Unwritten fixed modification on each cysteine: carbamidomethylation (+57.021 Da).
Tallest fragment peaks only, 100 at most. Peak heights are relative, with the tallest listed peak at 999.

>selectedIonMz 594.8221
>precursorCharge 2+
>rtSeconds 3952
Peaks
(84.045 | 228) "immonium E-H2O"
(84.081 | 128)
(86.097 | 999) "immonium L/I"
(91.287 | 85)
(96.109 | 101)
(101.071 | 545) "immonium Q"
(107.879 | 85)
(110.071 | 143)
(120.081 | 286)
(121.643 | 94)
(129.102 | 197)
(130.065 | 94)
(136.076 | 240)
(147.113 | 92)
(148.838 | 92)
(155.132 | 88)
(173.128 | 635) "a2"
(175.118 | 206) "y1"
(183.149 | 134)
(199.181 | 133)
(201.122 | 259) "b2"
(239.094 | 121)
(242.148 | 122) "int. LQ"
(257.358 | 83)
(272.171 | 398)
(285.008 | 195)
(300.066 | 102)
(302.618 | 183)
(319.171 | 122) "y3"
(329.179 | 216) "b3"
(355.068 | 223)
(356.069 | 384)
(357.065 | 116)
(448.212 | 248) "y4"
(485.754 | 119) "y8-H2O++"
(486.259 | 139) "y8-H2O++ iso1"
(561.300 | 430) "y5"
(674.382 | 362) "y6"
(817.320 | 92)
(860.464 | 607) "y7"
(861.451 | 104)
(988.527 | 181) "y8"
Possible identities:
#1 SLQWLLESGR (99%)
Precursor mass error: -0.2 ppm
Matched intensity: 58%
Bonds covered: 7 of 9
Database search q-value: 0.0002
Protein match: Cholesterol oxidase (ASPBRDRAFT_204420, A0A1L9URA2)
Stretches of unproven order: S1-L2, S8-G9

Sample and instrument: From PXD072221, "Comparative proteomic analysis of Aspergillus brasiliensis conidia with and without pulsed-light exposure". This one is from Aspergillus brasiliensis CBS 101740. Sample details: strain: CBS 101740; material: conidia; treatment: untreated control; dose: 0 J/cm2. Digestion was done with trypsin. Source instrument: Q Exactive HF.